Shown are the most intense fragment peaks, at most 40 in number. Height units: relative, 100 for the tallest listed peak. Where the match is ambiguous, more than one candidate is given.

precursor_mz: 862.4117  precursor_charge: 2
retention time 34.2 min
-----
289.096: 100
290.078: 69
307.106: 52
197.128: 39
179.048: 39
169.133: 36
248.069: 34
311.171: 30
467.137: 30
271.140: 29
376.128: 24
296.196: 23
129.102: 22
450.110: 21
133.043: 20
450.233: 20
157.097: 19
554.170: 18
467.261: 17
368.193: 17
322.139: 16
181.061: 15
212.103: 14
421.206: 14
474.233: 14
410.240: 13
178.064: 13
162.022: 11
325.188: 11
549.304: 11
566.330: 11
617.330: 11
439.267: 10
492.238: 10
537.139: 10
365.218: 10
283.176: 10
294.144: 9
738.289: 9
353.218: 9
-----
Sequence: GVNPVVSYAVALSC[Carbamidomethyl]QC[Carbamidomethyl]
Confidence: high, 99%
Calculated mass: 1722.8069 Da; Error: +1.1 ppm; Matched intensity: 87%; Backbone bonds with an ion: 10 of 15; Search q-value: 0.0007; Precursor neutral mass: 1722.809 Da; Stretches of unproven order: G1-V2, S7-V10, A11-L12
Ion assignments:
129.102 → a2
133.043 → imm C(cam)
157.097 → b2
169.133 → internal PV-CO
179.048 → y1
197.128 → internal PV
212.103 → internal NP
248.069 → internal SC[Carbamidomethyl]
271.140 → b3
289.096 → y2-H2O
290.078 → y2-NH3
296.196 → internal PVV
307.106 → y2
311.171 → internal VNP
322.139 → internal SYA
368.193 → b4
376.128 → internal SC[Carbamidomethyl]Q
410.240 → internal VNPV
421.206 → internal VSYA
439.267 → a5
450.110 → y3-NH3
450.233 → b5-NH3
467.137 → y3
467.261 → b5
537.139 → y4-NH3
549.304 → b6-NH3
554.170 → y4
566.330 → b6
617.330 → internal PVVSYA
738.289 → y6

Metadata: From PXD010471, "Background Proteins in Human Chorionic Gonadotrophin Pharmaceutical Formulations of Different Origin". The sample originates from Homo sapiens. The study surveys proteins other than human chorionic gonadotrophin in commercial hCG pharmaceutical formulations. Several batches of urine-derived products and one recombinant product were digested and analysed by shotgun proteomics to identify contaminating urinary proteins. Digestion of the proteins employed trypsin. Which instrument and fragmentation? Q Exactive and HCD.